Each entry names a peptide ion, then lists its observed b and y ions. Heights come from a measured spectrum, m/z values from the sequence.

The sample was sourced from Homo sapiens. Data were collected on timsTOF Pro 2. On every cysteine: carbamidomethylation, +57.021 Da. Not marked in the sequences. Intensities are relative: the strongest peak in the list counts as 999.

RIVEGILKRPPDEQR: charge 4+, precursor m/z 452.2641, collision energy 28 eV
(270.192, 244) b_2
(303.178, 151) y_2
(322.654, 199) y_5++
(369.261, 427) b_3
(371.180, 354) y_6++
(432.220, 140) y_3
(449.230, 195) y_7++
(498.303, 246) b_4
(513.278, 283) y_8++
(547.247, 45) y_4
(555.325, 494) b_5
(569.820, 999) y_9++
(626.362, 177) y_10++
(644.300, 155) y_5
(654.873, 411) y_11++
(668.409, 195) b_6
(687.914, 173) b_12++
(719.394, 203) y_12++
(741.353, 134) y_6
(752.436, 108) b_13++
(768.928, 169) y_13++
(781.493, 124) b_7
(825.470, 26) y_14++
(897.454, 157) y_7
(909.588, 146) b_8

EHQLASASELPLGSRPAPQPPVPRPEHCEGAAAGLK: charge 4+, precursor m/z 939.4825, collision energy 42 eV
(267.109, 646) b_2
(317.218, 862) y_3
(388.255, 558) y_4
(395.167, 989) b_3
(508.251, 450) b_4
(579.289, 783) b_5
(582.288, 568) b_11++
(667.341, 421) b_13++
(737.358, 450) b_7
(1066.516, 539) b_10
(1163.569, 999) b_11

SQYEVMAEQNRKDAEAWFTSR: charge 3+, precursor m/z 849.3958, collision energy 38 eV
(379.161, 205) b_3
(508.204, 999) b_4
(607.272, 400) b_5
(738.313, 250) b_6
(740.868, 150) y_12++
(790.362, 333) b_13++
(809.350, 200) b_7
(825.881, 511) b_14++
(896.426, 305) y_7
(904.937, 328) y_15++
(938.392, 133) b_8
(967.463, 228) y_8
(970.458, 633) y_16++
(1019.992, 527) y_17++
(1066.451, 266) b_9
(1082.490, 228) y_9
(1084.513, 350) y_18++
(1092.494, 416) b_18++
(1166.045, 300) y_19++

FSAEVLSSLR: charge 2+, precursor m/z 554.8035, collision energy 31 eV
(435.187, 786) b_4
(462.267, 999) y_4
(575.351, 730) y_5
(674.420, 831) y_6
(803.462, 438) y_7
(874.499, 236) y_8
(961.531, 326) y_9

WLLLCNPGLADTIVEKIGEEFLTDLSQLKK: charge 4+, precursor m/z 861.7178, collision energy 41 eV
(413.255, 189) b_3
(526.339, 509) b_4
(800.412, 999) b_6
(831.493, 669) y_7
(874.993, 698) y_15++
(932.541, 500) y_8
(939.515, 603) y_16++
(989.049, 584) y_17++
(1322.726, 650) y_24++
(1379.747, 471) y_25++
(1507.800, 217) y_13

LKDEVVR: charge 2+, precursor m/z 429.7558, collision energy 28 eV
(357.213, 71) b_3
(373.256, 240) y_3
(486.256, 280) b_4
(502.298, 302) y_4
(585.324, 324) b_5
(617.325, 999) y_5
(684.393, 185) b_6
(745.420, 484) y_6

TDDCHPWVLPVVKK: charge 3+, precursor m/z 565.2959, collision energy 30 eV
(217.082, 280) b_2
(275.208, 264) y_2
(332.109, 196) b_3
(342.244, 999) y_6++
(374.276, 317) y_3
(456.669, 312) b_7++
(473.345, 523) y_4
(570.397, 867) y_5
(629.198, 396) b_5
(681.889, 481) y_11++
(683.481, 365) y_6
(726.251, 116) b_6
(739.403, 878) y_12++
(782.550, 296) y_7
(796.916, 544) y_13++
(912.331, 132) b_7
(968.629, 127) y_8
(1011.399, 227) b_8
(1065.682, 270) y_9
(1124.483, 190) b_9

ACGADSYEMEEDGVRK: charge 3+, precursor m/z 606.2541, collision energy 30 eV
(671.801, 882) y_11++
(703.373, 480) y_6
(764.833, 779) y_13++
(793.344, 999) y_14++
(832.416, 610) y_7
(873.359, 402) y_15++
(963.456, 117) y_8
(1092.499, 714) y_9

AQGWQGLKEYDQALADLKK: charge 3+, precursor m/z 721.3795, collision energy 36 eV
(257.124, 614) b_3
(388.292, 464) y_3
(443.204, 359) b_4
(443.771, 509) y_8++
(501.285, 588) y_9++
(503.319, 561) y_4
(571.262, 418) b_5
(574.356, 999) y_5
(628.284, 424) b_6
(638.801, 464) b_11++
(687.440, 144) y_6
(702.831, 281) b_12++
(711.385, 640) y_12++
(738.349, 444) b_13++
(741.368, 300) b_7
(758.477, 320) y_7
(767.927, 424) y_13++
(794.891, 470) b_14++
(796.438, 477) y_14++
(860.467, 575) y_15++
(886.536, 307) y_8
(887.923, 464) b_16++
(944.465, 411) b_17++
(953.507, 685) y_16++
(982.018, 620) y_17++
(998.505, 313) b_9
(1001.563, 59) y_9
(1161.569, 438) b_10
(1164.626, 418) y_10
(1276.596, 450) b_11
(1293.668, 268) y_11

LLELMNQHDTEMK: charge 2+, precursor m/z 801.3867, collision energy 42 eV
(227.175, 578) b_2
(356.218, 342) b_3
(469.302, 621) b_4
(508.244, 228) y_4
(600.343, 150) b_5
(623.271, 400) y_5
(760.329, 999) y_6
(842.444, 614) b_7
(888.388, 300) y_7
(979.503, 771) b_8
(1002.431, 450) y_8
(1094.530, 300) b_9
(1133.471, 271) y_9
(1246.555, 414) y_10
(1324.620, 342) b_11
(1375.598, 414) y_11
(1455.661, 414) b_12

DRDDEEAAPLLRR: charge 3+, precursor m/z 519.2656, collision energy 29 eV
(272.135, 438) b_2
(327.724, 999) y_5++
(380.641, 815) b_6++
(398.761, 907) y_7++
(463.283, 776) y_8++
(500.204, 907) b_9++
(502.189, 307) b_4
(527.804, 577) y_9++
(557.388, 538) y_4
(585.317, 630) y_10++
(631.232, 461) b_5
(642.831, 699) y_11++
(654.441, 338) y_5
(691.339, 546) b_12++
(725.478, 284) y_6
(760.274, 261) b_6
(831.312, 538) b_7
(902.349, 415) b_8
(925.558, 661) y_8
(1112.485, 546) b_10